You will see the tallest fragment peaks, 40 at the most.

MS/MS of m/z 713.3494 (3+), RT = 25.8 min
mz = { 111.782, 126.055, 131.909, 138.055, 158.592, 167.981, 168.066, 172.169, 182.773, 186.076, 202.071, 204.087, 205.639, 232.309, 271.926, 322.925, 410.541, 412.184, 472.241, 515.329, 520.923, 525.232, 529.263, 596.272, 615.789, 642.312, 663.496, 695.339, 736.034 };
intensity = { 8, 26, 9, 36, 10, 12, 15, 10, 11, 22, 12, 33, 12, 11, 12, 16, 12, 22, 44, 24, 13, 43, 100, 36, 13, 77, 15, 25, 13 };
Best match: none found
Observed mass: 2137.026 Da

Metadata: Species of origin: Streptococcus pneumoniae. Cells grown 18 h on Columbia blood agar, washed in PBS, immobilised in LPI flow cells, surface-shaved with trypsin 20 min, overnight digestion, desalted; nanoLC C18, 90 min gradient, Orbitrap DDA HCD, label-free quantification. Conditions of this sample: strain: CCUG 17113; material: intact cells (surface-shaved peptides); medium: Columbia agar with 5% horse blood; time: 18 h (stationary phase); extract: trypsin surface shaving; method: Orbitrap Fusion Lumos, DDA. Proteolysis: trypsin.